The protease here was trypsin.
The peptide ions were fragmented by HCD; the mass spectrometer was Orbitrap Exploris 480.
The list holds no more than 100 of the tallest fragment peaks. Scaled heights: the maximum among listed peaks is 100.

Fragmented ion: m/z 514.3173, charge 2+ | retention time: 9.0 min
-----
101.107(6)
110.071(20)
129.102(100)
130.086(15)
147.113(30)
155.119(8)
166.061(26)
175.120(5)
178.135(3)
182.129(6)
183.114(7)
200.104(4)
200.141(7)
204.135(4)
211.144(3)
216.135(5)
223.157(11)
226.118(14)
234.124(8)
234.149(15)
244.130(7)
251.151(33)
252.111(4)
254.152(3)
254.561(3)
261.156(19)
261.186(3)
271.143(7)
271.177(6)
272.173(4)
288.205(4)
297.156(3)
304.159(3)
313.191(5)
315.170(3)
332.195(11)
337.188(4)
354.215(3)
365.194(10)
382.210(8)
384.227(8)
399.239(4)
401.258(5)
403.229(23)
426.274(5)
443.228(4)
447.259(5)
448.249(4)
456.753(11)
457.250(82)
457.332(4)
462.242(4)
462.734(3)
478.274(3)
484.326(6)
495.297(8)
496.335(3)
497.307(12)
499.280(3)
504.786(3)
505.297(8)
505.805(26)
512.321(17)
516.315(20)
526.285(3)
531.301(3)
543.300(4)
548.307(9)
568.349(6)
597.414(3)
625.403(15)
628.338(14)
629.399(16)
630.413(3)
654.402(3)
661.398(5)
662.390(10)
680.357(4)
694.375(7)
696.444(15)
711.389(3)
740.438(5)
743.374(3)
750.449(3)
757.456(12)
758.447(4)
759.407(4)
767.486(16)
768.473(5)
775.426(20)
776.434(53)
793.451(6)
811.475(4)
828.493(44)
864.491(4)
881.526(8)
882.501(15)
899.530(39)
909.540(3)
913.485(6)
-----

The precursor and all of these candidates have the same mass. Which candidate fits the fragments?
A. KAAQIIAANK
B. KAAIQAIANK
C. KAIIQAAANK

Best fit: A

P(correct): 99%
Ion assignments:
101.107 a1
129.102 y1-H2O
130.086 y1-NH3
147.113 y1
182.129 b2-H2O
183.114 b2-NH3
200.141 b2
244.130 y2-NH3
254.152 b3-NH3
261.156 y2
271.143 internal AAQ
271.177 b3
315.170 y3-NH3
332.195 y3
382.210 b4-NH3
384.227 internal AAQI
399.239 b4
403.229 y4
426.274 internal AQII
484.326 a5
495.297 b5-NH3
499.280 y5-NH3
505.805 p-NH3++
512.321 b5
516.315 y5
625.403 b6
629.399 y6
696.444 b7
740.438 y7-NH3
750.449 b8-NH3
757.456 y7
767.486 b8
811.475 y8-NH3
828.493 y8
864.491 b9-NH3
881.526 b9
882.501 y9-NH3
899.530 y9